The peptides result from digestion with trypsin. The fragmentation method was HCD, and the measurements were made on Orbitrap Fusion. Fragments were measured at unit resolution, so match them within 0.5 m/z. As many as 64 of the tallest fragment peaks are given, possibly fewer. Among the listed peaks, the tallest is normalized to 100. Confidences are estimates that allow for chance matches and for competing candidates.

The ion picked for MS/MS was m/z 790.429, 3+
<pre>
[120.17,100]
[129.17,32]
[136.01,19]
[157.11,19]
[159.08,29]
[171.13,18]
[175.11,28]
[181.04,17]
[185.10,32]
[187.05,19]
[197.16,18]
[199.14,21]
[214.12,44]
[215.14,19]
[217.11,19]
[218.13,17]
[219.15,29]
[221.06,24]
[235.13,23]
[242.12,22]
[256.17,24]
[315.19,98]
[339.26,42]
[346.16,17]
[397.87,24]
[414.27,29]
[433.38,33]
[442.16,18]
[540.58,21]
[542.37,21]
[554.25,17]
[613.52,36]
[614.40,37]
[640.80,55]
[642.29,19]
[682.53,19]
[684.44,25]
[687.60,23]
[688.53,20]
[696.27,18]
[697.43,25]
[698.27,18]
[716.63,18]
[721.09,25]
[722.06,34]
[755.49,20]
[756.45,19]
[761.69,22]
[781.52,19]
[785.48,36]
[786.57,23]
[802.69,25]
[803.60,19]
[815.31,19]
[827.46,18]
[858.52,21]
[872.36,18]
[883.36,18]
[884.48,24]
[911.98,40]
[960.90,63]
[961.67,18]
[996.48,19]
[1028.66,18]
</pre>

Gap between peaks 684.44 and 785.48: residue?
The step is 101.04; threonine (T) has residue mass 101.05 and matches it.

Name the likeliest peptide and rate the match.
QIPIQMTAIFPTGWTAAGAVPAK
Confidence: 98%
Competing matches: -

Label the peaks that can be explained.
120.17 F immonium; 129.17 y1-H2O; 159.08 W immonium; 214.12 a2; 218.13 y2; 242.12 b2; 315.19 y3; 339.26 b3; 414.27 y4; 542.37 y6; 613.52 y7; 684.44 y8; 687.60 y14++; 785.48 y9; 786.57 y9 iso1; 1028.66 y11